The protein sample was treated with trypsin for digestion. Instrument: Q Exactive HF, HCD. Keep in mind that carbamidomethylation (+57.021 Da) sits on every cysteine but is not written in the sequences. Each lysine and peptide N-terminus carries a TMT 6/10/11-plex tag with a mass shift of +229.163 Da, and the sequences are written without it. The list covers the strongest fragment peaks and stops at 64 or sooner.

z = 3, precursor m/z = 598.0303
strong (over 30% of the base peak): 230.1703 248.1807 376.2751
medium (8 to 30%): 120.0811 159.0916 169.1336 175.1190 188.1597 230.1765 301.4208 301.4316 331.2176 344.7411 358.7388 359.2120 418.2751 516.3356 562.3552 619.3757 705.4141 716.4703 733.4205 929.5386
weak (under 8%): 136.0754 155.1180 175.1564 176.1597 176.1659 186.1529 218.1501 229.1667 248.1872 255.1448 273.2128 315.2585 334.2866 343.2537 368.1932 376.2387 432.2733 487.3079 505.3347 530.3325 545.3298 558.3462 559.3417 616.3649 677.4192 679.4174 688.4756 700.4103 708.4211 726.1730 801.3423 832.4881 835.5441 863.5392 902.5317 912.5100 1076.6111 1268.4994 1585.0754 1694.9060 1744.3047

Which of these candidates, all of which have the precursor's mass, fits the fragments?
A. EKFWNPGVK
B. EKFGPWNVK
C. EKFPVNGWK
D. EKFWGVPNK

C - EKFPVNGWK. Ion matches (b and y): 8 for A, 8 for B, 13 for C and 8 for D.

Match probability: 99%
Ions assigned:
m/z 120.08: imm F
m/z 159.09: imm W
m/z 230.17: cleaved tag
m/z 331.22: a1
m/z 358.74: b2^2
m/z 359.21: b1
m/z 368.19: int(PVNG)
m/z 376.28: y1
m/z 432.27: b3^2
m/z 530.33: b5^2
m/z 545.33: y2-NH3
m/z 562.36: y2
m/z 619.38: y3
m/z 688.48: a2
m/z 716.47: b2
m/z 733.42: y4
m/z 832.49: y5
m/z 835.54: a3
m/z 863.54: b3
m/z 912.51: y6-NH3
m/z 929.54: y6
m/z 1076.61: y7